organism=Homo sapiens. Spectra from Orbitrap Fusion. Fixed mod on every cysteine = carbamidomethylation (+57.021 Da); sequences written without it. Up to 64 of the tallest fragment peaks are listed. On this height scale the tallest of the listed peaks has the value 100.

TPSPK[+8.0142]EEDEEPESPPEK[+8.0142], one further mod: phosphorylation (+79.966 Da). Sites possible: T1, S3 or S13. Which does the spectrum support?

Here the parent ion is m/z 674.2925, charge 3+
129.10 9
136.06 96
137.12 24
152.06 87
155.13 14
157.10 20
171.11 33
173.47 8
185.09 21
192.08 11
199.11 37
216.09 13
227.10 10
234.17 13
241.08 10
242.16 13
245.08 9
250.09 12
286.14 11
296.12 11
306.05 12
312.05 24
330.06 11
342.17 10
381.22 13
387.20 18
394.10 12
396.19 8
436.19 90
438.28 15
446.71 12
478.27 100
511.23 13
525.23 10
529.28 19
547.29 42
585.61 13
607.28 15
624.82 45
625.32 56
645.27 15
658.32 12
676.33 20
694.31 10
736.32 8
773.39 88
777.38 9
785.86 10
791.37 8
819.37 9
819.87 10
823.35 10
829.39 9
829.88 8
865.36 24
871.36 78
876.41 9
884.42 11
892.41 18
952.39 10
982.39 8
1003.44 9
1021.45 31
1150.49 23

The modification is assigned to S13: TPSPK[+8.0142]EEDEEPES[+79.9663]PPEK[+8.0142]. The fragment evidence, y7^2+ at 436.19, y7 at 871.36 and b9 at 1021.45, agrees with S13 but not with S3. S13, not T1, is consistent with b2 at 199.11, y7^2+ at 436.19 and y7 at 871.36.

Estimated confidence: firm
Identified fragments: y1-18 at 137.12, y1 at 155.13, internal PS-28 at 157.10, a2 at 171.11, internal PS at 185.09, b2 at 199.11, internal EP at 227.10, internal PK[+8.0142] at 234.17, internal ED at 245.08, b3 at 286.14, y3 at 381.22, y7-98^2+ at 387.20, internal PES[+79.9663] at 394.10, y7^2+ at 436.19, b8^2+ at 446.71, y4 at 478.27, b9^2+ at 511.23, y5-98 at 547.29, internal PK[+8.0142]EED at 607.28, y5 at 645.27, y6-98 at 676.33, internal PK[+8.0142]EEDE at 736.32, y7-98 at 773.39, y14-98^2+ at 819.37, y14-98^2+ iso1 at 819.87, y7 at 871.36, b8 at 892.41, y8-18 at 982.39, b9-18 at 1003.44, b9 at 1021.45, b10 at 1150.49